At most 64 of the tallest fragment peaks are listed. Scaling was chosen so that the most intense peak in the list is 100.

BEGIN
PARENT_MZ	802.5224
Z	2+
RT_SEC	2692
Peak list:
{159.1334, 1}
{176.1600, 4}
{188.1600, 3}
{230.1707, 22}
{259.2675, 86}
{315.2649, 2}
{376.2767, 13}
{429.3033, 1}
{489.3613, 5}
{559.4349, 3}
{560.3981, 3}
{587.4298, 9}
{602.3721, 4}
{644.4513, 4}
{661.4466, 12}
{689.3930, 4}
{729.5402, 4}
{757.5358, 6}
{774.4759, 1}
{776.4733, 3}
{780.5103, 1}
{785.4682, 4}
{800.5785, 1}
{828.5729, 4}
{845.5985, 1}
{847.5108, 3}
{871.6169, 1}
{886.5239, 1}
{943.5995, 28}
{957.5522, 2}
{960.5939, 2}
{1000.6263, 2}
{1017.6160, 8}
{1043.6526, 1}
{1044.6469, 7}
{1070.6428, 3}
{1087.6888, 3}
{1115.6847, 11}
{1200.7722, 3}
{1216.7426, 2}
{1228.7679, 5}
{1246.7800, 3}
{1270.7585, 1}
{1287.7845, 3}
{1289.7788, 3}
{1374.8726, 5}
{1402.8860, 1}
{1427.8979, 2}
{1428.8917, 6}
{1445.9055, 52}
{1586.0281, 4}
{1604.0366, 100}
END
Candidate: (tmt)-K(tmt)GLADTALK(tmt) (0.99)
PTMs: a TMT 6/10/11-plex tag on the N-terminus, a TMT 6/10/11-plex tag on K1 and a TMT 6/10/11-plex tag on K9
Elemental formula: C64[13C]12H133N14[15N]3O19
Calculated monoisotopic mass: 1603.0277 Da
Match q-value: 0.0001
Precursor neutral mass: 1603.030 Da
Residues whose order the peaks leave open: none
Identified fragments: {"whole tag": 230.1707, "y1": 376.2767, "y2": 489.3613, "a1": 559.4349, "y3": 560.3981, "b1": 587.4298, "b2": 644.4513, "y4": 661.4466, "a3": 729.5402, "b3": 757.5358, "y5": 776.4733, "a4": 800.5785, "b4": 828.5729, "y6": 847.5108, "b5": 943.5995, "y7": 960.5939, "y8": 1017.6160, "b6": 1044.6469, "a7": 1087.6888, "b7": 1115.6847, "a8": 1200.7722, "b8": 1228.7679, "precursor": 1604.0366}

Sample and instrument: Derived from Bacillus subtilis PY79. Sample details: strain: PY79; material: mature spores; extract: high pH reversed-phase peptide fraction; fraction: 6. Proteins were digested with trypsin. For these measurements the instrument was Orbitrap Fusion.